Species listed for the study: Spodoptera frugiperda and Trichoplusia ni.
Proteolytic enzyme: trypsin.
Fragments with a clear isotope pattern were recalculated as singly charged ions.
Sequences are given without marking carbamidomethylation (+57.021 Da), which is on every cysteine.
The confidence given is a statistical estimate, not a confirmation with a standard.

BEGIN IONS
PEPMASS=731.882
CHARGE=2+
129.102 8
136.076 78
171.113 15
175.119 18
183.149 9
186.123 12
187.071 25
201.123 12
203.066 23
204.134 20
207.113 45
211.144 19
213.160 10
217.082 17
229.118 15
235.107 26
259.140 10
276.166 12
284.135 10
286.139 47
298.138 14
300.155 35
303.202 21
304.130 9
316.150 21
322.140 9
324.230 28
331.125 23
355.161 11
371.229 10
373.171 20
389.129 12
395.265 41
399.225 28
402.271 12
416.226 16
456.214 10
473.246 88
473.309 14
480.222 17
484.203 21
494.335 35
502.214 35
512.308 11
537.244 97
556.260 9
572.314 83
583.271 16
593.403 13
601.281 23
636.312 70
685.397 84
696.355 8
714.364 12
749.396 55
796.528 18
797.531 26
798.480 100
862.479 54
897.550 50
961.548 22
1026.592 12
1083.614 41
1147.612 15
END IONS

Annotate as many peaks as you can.
175.119 = y(1), 203.066 = b(2), 259.140 = y(2)-NH3, 276.166 = y(2), 286.139 = DIG internal, 298.138 = b(3)-H2O, 300.155 = IGE internal, 316.150 = b(3), 355.161 = b(4)-H2O, 373.171 = b(4), 399.225 = IGEV internal, 416.226 = y(4)-CH4SO, 473.246 = y(5)-CH4SO, 480.222 = y(4), 484.203 = b(5)-H2O, 502.214 = b(5), 537.244 = y(5), 572.314 = y(6)-CH4SO, 583.271 = b(6)-H2O, 601.281 = b(6), 636.312 = y(6), 685.397 = y(7)-CH4SO, 696.355 = b(7)-H2O, 714.364 = b(7), 749.396 = y(7), 798.480 = y(8)-CH4SO, 862.479 = y(8), 897.550 = y(9)-CH4SO, 961.548 = y(9), 1026.592 = y(10)-CH4SO, 1083.614 = y(11)-CH4SO, 1147.612 = y(11)

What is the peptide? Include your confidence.
SDIGEVLLVGGM[+15.9949]TR
Estimated confidence: 99%